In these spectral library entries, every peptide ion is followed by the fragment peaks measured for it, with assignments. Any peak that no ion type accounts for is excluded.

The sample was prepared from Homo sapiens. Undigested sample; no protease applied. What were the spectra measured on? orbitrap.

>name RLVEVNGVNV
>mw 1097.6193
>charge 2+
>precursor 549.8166
981.546 12 "b9";
867.507 66 "b8";
839.509 54 "a8";
768.437 100 "b7";
711.416 9 "b6";
597.374 9 "b5";
540.812 9 "precursor-H2O 2+";
498.304 20 "b4";
232.129 41 "y2";
215.103 28 "y2-NH3";
214.119 12 "y2-H2O";
118.087 11 "y1";
102.055 6 "imm. E";
87.056 17 "imm. N";
86.097 54 "imm. L/I"
Assignment confidence: high

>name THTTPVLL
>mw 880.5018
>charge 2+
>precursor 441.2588
637.331 13 "b6";
619.321 6 "b6-H2O";
538.263 5 "b5";
510.266 5 "a5";
423.197 5 "b4-H2O";
340.161 4 "b3";
322.151 2 "b3-H2O";
310.212 2 "PVL internal";
245.186 13 "y2";
239.114 9 "b2";
213.160 4 "VL internal";
197.129 5 "PV internal";
169.134 3 "PV-CO internal";
132.102 25 "y1";
86.097 100 "imm. L/I";
74.061 2 "a1";
72.081 20 "imm. V"
Assignment confidence: high